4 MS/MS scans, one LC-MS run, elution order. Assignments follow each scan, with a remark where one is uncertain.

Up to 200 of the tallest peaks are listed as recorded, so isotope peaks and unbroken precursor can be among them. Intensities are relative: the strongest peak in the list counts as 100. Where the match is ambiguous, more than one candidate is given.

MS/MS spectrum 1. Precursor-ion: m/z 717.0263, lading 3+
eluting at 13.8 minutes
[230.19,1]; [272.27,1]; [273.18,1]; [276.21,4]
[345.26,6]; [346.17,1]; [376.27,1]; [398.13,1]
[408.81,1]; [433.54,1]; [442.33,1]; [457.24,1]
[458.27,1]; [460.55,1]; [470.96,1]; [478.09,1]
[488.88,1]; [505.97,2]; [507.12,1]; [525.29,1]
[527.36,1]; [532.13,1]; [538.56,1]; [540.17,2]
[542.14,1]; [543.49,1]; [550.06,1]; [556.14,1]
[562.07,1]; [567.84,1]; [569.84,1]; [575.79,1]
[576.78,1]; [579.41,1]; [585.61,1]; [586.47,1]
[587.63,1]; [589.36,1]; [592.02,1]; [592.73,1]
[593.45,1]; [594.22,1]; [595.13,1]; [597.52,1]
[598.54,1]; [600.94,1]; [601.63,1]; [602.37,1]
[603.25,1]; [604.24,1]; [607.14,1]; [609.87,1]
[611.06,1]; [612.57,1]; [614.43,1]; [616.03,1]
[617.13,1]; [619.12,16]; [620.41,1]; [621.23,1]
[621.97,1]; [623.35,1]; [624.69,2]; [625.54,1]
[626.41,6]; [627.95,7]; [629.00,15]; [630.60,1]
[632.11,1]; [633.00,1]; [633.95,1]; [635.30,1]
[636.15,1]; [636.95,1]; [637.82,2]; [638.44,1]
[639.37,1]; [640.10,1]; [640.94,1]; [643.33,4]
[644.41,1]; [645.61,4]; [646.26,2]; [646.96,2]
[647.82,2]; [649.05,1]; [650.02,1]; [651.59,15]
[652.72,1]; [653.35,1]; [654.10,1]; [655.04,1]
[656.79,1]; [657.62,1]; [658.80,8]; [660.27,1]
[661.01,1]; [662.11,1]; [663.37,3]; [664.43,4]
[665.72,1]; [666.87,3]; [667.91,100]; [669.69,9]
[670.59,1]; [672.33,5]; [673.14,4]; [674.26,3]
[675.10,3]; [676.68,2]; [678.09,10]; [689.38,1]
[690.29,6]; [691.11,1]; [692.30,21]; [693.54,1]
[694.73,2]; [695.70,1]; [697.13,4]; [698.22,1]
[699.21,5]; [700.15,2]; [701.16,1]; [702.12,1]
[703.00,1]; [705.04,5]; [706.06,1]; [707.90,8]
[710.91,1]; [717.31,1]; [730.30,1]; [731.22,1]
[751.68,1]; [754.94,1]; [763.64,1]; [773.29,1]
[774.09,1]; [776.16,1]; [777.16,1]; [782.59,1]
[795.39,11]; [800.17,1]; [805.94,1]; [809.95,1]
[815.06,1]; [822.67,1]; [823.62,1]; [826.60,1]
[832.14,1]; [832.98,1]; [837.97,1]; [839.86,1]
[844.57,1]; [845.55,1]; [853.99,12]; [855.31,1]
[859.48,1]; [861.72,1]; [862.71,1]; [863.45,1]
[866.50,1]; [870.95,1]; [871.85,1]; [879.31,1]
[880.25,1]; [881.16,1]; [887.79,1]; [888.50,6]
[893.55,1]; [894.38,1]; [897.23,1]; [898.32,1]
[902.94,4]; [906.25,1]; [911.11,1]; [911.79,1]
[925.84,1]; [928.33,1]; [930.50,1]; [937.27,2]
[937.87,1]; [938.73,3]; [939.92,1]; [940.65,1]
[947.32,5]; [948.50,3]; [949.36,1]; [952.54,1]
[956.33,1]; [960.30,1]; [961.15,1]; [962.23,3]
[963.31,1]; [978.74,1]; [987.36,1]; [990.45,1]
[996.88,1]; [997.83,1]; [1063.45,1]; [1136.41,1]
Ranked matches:
1) (+229.16)-DPTHDVK(+229.16)T(+79.97)PNTETR 98%
Molecular formula: C82[13C]8H148N23[15N]2O33P
Calculated monoisotopic mass: 2148.0618 Da
Precursor error: -2.2 ppm
Fragment annotation:
| m/z | ion |
|---|---|
| 667.91 | b8-H3PO4²⁺ |
| 853.99 | y13-H3PO4²⁺ |
| 795.39 | b5 |
| 678.09 | y9²⁺ |
| 669.69 | y9-NH3²⁺ |
| 707.90 | b8-H2O²⁺ |
| 888.50 | b12-H3PO4²⁺ |
| 345.26 | b1 |
| 902.94 | y13²⁺ |
| 276.21 | y2 |

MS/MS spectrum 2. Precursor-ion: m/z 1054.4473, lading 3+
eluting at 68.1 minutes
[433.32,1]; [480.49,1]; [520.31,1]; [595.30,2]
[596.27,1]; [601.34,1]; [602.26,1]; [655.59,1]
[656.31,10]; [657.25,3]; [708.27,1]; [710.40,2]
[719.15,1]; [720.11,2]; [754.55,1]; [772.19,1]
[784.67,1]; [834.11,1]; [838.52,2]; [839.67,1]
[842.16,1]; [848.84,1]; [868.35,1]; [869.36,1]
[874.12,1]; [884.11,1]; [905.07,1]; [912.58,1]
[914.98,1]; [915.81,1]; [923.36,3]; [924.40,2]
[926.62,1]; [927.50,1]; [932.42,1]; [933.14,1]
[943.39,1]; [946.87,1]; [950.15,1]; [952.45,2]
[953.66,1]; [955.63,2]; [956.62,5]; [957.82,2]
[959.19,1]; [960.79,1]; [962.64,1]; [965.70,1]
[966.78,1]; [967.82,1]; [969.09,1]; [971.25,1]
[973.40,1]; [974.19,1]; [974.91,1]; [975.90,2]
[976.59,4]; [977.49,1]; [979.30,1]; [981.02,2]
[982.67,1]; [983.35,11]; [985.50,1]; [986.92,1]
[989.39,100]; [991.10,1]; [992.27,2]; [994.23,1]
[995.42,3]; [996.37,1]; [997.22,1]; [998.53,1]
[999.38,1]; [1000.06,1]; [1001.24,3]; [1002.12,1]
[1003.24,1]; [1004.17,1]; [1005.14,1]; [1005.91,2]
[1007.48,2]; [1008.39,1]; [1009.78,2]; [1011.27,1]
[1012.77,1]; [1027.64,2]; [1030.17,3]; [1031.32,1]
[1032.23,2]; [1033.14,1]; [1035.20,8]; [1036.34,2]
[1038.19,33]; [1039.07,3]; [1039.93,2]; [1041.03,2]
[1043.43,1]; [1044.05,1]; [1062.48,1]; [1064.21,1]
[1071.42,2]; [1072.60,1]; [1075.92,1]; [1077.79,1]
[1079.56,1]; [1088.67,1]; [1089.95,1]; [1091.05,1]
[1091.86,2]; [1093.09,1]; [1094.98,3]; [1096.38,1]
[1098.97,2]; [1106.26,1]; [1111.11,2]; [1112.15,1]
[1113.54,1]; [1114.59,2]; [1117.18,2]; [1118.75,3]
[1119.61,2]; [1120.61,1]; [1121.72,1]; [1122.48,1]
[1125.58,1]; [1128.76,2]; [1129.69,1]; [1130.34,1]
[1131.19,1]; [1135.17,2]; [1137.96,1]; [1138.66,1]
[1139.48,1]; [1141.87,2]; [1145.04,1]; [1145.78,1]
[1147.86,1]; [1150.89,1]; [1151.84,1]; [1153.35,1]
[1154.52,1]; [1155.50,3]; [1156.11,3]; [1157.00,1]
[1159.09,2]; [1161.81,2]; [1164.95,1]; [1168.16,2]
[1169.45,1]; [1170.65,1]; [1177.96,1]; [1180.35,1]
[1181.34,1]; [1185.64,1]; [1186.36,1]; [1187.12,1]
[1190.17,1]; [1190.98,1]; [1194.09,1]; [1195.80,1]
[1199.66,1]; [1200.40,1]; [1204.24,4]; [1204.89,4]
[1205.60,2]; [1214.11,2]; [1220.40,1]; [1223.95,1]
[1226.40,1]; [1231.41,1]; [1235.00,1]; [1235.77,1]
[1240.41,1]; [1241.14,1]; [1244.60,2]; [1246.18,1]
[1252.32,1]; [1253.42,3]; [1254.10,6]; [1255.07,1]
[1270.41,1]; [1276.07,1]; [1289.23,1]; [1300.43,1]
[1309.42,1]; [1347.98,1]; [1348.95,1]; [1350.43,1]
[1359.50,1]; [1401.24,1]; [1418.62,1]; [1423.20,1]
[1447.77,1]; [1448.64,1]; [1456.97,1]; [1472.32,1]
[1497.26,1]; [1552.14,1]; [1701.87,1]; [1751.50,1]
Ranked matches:
1) (+229.16)-HLDDEYES(+79.97)S(+79.97)EEERETPAVPPTWR 40%
2) (+229.16)-HLDDEYES(+79.97)SEEERET(+79.97)PAVPPTWR 15%
3) (+229.16)-HLDDEYESS(+79.97)EEERET(+79.97)PAVPPTWR 10%
4) (+229.16)-HLDDEY(+79.97)ES(+79.97)SEEERETPAVPPTWR 10%
Positional isomers that this scan does not fully resolve.
Fragment annotation for the first candidate:
| m/z | ion |
|---|---|
| 656.31 | y5 |
| 1204.89 | b18-H3PO4²⁺ |
| 657.25 | y5 13C |

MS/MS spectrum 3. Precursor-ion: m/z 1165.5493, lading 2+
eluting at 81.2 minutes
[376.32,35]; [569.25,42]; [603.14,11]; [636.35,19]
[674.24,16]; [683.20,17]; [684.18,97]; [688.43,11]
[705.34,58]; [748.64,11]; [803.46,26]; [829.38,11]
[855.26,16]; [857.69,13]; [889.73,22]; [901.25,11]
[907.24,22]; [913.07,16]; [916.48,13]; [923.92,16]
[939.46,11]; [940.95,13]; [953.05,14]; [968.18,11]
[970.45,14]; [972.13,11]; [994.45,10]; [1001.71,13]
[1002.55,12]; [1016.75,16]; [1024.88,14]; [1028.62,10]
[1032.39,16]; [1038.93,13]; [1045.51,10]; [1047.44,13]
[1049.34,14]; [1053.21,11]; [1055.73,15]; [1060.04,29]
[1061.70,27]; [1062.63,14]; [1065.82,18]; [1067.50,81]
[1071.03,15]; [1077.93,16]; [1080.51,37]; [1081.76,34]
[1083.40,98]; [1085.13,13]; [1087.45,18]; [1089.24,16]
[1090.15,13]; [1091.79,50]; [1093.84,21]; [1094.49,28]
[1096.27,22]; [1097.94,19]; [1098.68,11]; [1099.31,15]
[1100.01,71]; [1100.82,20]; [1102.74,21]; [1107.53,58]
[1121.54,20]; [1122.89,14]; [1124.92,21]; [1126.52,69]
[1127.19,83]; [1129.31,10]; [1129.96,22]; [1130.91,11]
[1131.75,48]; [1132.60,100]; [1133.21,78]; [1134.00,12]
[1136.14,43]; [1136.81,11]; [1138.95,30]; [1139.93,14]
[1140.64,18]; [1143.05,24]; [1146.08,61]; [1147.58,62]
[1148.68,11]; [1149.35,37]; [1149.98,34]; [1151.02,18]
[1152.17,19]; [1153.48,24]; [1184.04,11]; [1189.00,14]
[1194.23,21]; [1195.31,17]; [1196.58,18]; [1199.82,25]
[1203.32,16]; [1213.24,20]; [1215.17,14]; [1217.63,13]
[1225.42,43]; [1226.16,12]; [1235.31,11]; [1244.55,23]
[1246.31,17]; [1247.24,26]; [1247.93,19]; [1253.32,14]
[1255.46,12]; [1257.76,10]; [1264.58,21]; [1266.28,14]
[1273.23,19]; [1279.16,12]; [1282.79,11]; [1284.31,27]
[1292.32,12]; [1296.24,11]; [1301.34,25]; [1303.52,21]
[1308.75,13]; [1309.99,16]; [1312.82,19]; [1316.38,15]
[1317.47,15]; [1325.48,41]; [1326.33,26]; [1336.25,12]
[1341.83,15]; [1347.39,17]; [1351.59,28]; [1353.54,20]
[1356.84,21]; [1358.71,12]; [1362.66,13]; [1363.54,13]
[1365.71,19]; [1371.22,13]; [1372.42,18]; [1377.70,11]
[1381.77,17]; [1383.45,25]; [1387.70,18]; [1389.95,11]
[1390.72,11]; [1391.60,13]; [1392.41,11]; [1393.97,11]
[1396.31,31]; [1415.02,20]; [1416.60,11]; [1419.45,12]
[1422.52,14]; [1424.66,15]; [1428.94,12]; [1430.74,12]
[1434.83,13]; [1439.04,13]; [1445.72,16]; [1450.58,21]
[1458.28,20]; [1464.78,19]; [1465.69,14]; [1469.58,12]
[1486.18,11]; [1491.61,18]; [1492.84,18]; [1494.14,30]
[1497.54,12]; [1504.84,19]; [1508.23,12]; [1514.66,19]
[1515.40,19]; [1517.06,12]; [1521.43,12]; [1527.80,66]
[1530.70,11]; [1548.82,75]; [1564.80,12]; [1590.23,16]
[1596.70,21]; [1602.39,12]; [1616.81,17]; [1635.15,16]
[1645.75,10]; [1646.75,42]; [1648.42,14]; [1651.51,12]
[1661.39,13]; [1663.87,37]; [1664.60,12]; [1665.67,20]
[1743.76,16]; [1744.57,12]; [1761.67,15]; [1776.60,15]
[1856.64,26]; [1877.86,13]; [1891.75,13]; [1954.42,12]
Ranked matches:
1) (+229.16)-SHDDGNIDLESDS(+79.97)FLK(+229.16) 99%
Molecular formula: C91[13C]8H155N22[15N]2O38P
Calculated monoisotopic mass: 2329.0881 Da
Precursor error: -1.7 ppm
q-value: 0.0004
Fragment annotation:
| m/z | ion |
|---|---|
| 1083.40 | b8 |
| 684.18 | b4 |
| 1548.82 | y12-H3PO4 |
| 1527.80 | b12 |
| 705.34 | y4-H3PO4 |
| 1646.75 | y12 |
| 569.25 | b3 |
| 1325.48 | b10 |
| 1663.87 | y13-H3PO4 |
| 376.32 | y1 |
| 803.46 | y4 |
| 1326.33 | b10 13C |
| 1264.58 | y9-H3PO4 |
| 1596.70 | b13-H3PO4 |
| 636.35 | y3 |
| 1196.58 | b9 |
| 855.26 | b6 |
| 1743.76 | b14-H3PO4 or y13-H2O |
| 1761.67 | y13 |
| 1362.66 | y9 |
| 1363.54 | y9 13C |
| 1377.70 | y10-H3PO4 |

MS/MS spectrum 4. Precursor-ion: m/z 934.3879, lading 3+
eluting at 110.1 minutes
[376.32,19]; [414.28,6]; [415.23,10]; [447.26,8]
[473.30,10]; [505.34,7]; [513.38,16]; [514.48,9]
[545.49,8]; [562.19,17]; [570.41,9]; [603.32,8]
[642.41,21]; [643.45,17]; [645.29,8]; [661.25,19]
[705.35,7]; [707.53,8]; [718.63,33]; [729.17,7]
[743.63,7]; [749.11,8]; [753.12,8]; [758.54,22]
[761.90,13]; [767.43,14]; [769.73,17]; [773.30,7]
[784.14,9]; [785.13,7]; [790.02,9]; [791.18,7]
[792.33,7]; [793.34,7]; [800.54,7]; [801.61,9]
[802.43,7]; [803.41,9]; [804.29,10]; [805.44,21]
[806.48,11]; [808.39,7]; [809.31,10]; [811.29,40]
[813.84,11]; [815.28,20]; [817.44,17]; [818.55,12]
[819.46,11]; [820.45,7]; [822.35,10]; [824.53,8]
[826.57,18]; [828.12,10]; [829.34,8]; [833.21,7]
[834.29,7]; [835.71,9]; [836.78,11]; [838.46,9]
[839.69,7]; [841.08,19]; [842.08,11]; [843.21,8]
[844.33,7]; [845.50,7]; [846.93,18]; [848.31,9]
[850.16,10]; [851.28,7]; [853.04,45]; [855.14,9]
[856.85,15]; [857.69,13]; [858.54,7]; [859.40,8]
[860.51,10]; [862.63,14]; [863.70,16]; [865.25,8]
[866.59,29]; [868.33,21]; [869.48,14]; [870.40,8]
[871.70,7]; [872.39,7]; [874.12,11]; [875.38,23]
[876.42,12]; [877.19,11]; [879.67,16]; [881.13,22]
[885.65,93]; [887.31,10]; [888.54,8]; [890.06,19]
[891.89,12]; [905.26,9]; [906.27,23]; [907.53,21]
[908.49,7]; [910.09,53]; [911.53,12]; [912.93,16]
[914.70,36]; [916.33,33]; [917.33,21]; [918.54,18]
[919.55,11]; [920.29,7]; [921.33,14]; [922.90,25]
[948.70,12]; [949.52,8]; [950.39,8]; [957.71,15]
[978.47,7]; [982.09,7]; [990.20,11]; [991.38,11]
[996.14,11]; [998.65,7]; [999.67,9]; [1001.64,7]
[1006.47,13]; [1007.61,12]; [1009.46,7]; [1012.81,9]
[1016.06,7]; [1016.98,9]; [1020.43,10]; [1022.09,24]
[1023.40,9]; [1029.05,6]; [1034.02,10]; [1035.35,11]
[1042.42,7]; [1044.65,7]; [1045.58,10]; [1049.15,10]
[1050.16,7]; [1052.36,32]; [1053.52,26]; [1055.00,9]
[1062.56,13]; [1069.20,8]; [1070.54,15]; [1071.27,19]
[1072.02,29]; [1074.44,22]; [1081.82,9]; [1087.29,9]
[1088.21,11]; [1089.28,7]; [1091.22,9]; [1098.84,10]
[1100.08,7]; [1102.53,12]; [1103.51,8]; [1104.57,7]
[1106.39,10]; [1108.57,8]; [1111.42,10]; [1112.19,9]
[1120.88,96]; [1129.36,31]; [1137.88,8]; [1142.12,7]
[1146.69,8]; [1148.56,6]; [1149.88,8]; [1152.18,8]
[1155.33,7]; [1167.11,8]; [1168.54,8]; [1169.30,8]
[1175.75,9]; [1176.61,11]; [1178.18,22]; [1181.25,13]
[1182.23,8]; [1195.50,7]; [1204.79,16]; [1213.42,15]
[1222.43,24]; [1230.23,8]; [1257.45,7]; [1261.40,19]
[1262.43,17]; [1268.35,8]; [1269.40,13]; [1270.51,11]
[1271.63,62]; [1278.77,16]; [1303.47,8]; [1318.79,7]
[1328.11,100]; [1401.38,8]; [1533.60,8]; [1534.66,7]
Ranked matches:
1) (+229.16)-IAVEYSDS(+79.97)EDDSEFDEVDWLE 70%
2) (+229.16)-IAVEYS(+79.97)DSEDDSEFDEVDWLE 10%
3) (+229.16)-IAVEYSDSEDDS(+79.97)EFDEVDWLE 5%
Positional isomers that this scan does not fully resolve.
Fragment annotation for the first candidate:
| m/z | ion |
|---|---|
| 1120.88 | b17²⁺ |
| 811.29 | b12²⁺ |
| 718.63 | b11-H3PO4²⁺ |
| 1052.36 | y8 |
| 1129.36 | b18-H3PO4²⁺ |
| 1053.52 | y8 13C |
| 1022.09 | b16-H3PO4²⁺ |
| 1178.18 | b18²⁺ |
| 805.44 | b5 |
| 642.41 | b4 |
| 661.25 | y5 |
| 826.57 | b13-H3PO4²⁺ |
| 562.19 | y4 |
| 513.38 | b3 |
| 1278.77 | b20-H3PO4²⁺ |
| 767.43 | b11²⁺ |
| 1006.47 | b15²⁺ |
| 761.90 | b12-H3PO4²⁺ |
| 806.48 | b5 13C |
| 905.26 | y7 |
| 1533.60 | b11 |
| 1303.47 | b9 |
| 447.26 | y3 |
| 1534.66 | b11 13C |
| 414.28 | b2 |

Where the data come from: Material from Homo sapiens was analysed. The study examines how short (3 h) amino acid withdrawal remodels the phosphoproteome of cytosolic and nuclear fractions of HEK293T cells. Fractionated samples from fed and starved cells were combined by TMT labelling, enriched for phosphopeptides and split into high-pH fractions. Enzyme: trypsin. Mass spectrometer Orbitrap Fusion Lumos, fragmentation CID. The fragment scans are low resolution (about ±0.5 m/z).